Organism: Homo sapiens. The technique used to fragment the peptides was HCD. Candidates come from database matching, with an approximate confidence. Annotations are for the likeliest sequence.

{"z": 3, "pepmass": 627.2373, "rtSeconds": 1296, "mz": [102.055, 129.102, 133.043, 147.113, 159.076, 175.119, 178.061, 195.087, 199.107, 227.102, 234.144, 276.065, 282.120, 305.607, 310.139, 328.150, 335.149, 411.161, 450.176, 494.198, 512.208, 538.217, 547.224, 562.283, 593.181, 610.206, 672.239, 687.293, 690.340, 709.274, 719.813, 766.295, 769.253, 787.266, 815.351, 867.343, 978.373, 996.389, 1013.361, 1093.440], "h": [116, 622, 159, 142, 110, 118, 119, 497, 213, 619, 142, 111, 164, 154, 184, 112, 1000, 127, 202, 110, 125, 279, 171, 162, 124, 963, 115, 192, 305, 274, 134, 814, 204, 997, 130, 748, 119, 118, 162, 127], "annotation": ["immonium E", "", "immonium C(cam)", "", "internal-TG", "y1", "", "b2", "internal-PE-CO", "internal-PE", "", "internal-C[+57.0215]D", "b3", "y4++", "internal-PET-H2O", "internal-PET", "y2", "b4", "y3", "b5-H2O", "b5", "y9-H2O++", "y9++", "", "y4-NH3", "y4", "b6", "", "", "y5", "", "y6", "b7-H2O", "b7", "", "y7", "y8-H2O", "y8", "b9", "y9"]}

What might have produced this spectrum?
GHSETC[+57.0215]DPETGVC[+57.0215]N[+0.9840]C[+57.0215]R, confident

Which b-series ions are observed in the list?
b2, b3, b4, b5, b6, b7 and b9.